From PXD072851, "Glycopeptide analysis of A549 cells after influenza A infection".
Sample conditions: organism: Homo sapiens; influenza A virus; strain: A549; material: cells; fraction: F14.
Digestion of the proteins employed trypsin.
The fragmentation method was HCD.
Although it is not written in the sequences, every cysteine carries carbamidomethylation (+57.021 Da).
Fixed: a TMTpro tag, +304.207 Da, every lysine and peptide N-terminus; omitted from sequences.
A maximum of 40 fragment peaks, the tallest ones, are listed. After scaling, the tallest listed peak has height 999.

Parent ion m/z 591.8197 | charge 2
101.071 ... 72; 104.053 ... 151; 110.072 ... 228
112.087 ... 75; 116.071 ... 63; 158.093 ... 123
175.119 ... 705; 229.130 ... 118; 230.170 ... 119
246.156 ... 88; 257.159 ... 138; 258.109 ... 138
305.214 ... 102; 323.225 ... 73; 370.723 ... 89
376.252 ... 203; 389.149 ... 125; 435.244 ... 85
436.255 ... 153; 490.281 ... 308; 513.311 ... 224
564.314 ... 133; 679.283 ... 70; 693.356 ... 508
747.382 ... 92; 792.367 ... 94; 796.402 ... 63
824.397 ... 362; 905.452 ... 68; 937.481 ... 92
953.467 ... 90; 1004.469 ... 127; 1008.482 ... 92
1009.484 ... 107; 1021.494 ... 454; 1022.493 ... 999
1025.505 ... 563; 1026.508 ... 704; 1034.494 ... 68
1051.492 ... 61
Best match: MQEMIAR [99%]
Theoretical neutral mass: 1181.6221 Da | Precursor mass error: +2.3 ppm | Share of listed intensity explained: 40% | Backbone bonds with an ion: 6 of 6 | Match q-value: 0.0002 | Protein's organism: Homo sapiens | Precursor neutral mass: 1181.625 Da | Stretches of unproven order: none
Peaks accounted for:
ion	m/z
y1+	175.119
b3+	693.356
b4+	824.397
y4+	490.281
b1+	436.255
immonium M	104.053
b2+	564.314
int QEM	389.149
y1-NH3+	158.093
y2-NH3+	229.130
whole tag	305.214
y6+	747.382
b5+	937.481
y2+	246.156
immonium R-NH3	112.087
immonium Q	101.071
a4+	796.402